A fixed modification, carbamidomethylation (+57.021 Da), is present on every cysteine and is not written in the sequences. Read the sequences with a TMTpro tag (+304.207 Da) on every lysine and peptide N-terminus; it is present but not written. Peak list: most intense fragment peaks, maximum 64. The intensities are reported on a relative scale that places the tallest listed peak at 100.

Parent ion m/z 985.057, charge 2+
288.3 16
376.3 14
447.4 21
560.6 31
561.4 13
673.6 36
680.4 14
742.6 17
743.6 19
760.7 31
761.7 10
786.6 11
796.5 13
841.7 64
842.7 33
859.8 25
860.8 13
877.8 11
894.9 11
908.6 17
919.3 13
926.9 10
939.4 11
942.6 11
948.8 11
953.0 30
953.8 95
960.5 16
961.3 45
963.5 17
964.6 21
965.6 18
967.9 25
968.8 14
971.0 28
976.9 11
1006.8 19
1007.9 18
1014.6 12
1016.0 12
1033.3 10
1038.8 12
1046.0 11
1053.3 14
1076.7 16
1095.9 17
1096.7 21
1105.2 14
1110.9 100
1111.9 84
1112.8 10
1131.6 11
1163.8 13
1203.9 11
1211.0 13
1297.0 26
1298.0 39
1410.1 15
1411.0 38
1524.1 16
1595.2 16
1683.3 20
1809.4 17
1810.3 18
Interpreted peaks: {"y2 +LR": 288.3, "y6": 743.6, "y8 +AQ": 942.6, "y10 +PA": 1110.9, "y12 +SV": 1297.0, "b1 +A": 376.3, "b2 +A": 447.4, "b3 +I": 560.6, "b4 +L": 673.6, "b5 +S": 760.7, "b6 +V": 859.8, "b5-H2O": 742.6, "b6-H2O": 841.7, "y13 or a12": 1410.1, "b3 isotope": 561.4, "b5 isotope": 761.7, "b6-H2O isotope": 842.7, "b6 isotope": 860.8, "y10 isotope": 1111.9}
Putative peptide: AAILSVPAAQNPEDLR, 99%
Bonds covered: 9 of 15
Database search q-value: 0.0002
From protein: GATOR1 complex protein NPRL3 (NPRL3, Q12980)
Position in protein: 496-511
Neutral mass: 1968.099 Da
Order not fixed by the main ion series: P7-A8, A9-Q10, N11-D14, L15-R16

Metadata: Sample from Homo sapiens. Sample details: strain: Ramos; material: cells. Protein digestion was performed with trypsin. Which fragmentation method? CID. Low-resolution MS/MS; allow 0.5 m/z on fragment masses.